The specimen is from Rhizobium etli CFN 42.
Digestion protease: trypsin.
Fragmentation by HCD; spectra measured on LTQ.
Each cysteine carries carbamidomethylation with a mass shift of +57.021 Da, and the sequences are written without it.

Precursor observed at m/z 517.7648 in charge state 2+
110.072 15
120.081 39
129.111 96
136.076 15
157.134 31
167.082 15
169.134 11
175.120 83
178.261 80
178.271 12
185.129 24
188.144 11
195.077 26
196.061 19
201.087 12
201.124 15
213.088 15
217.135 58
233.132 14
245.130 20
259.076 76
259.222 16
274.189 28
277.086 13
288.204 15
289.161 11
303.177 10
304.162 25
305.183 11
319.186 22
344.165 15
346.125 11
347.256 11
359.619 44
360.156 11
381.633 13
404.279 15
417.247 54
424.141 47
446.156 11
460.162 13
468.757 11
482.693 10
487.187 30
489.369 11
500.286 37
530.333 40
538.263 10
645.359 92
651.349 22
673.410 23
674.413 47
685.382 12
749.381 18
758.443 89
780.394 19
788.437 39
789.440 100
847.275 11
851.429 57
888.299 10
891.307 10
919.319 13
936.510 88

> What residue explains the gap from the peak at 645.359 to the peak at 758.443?
It works out to 113.084, which fits leucine or isoleucine (L/I) (residue mass 113.084).

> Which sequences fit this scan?
EM(+15.99)IDILER
Reliability: 99%

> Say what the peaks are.
y1 175.12, b2-CH4SO 213.09, b2-H2O 259.08, b2 277.09, y2 304.16, y3 417.25, b4-H2O 487.19, y4 530.33, y5 645.36, y6 758.44

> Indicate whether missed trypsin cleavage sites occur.
No.